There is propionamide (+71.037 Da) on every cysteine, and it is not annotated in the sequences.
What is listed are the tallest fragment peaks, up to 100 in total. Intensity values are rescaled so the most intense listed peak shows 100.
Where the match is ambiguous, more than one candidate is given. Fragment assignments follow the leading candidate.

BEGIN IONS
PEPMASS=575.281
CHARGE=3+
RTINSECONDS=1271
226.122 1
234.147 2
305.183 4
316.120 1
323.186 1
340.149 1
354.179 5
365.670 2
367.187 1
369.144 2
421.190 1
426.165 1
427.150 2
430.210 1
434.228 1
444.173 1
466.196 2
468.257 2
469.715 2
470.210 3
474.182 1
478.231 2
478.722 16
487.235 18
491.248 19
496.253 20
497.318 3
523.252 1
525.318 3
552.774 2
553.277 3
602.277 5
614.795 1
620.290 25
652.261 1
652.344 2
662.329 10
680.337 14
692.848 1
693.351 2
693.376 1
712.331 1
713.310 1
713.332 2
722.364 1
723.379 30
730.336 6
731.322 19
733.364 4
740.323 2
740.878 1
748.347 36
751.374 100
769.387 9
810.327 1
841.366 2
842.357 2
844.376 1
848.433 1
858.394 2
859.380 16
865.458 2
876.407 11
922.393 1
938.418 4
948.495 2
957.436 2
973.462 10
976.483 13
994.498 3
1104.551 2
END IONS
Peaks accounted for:
m/z 234.147: y2 +SK
m/z 305.183: y3 +A
m/z 434.228: y4 +E
m/z 491.248: y5 +G
m/z 620.290: y6 +E
m/z 748.347: y7 +Q
m/z 876.407: y8 +Q
m/z 973.462: y9 +P
m/z 487.235: y9(2+)
m/z 614.795: y12(2+) +PSA
m/z 692.848: y13(2+) +R
m/z 340.149: b3 +(-18.01)-EDL
m/z 496.253: b4 +R
m/z 680.337: b6 +PS
m/z 751.374: b7 +A
m/z 848.433: b8 +P
m/z 976.483: b9 +Q
m/z 1104.551: b10 +Q
m/z 552.774: b10(2+)
m/z 602.277: y6-H2O
m/z 730.336: y7-H2O
m/z 731.322: y7-NH3
m/z 365.670: y7-H2O(2+)
m/z 858.394: y8-H2O
m/z 859.380: y8-NH3
m/z 478.231: y9-H2O(2+)
m/z 478.722: y9-NH3(2+)
m/z 740.878: y14-NH3(2+)
m/z 662.329: b6-H2O
m/z 733.364: b7-H2O
m/z 367.187: b7-H2O(2+)
m/z 468.257: a4
m/z 652.344: a6
m/z 723.379: a7
m/z 948.495: a9
m/z 226.122: internal-PQ
m/z 354.179: internal-PQQ
m/z 444.173: internal-QEGE
Candidate: (-18.01)-EDLRPSAPQQEGEASK
Assignment confidence: moderate, 70%
Other contenders: other - very low, 30%

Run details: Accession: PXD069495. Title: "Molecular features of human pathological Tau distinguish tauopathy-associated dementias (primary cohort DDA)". Sample source (organism): Homo sapiens. Sample conditions: material: cerebral cortex; clinical group: chronic traumatic encephalopathy; extract: sarkosyl-insoluble fraction. Digestion of the proteins employed trypsin. The mass spectrometer used for acquisition was timsTOF Pro.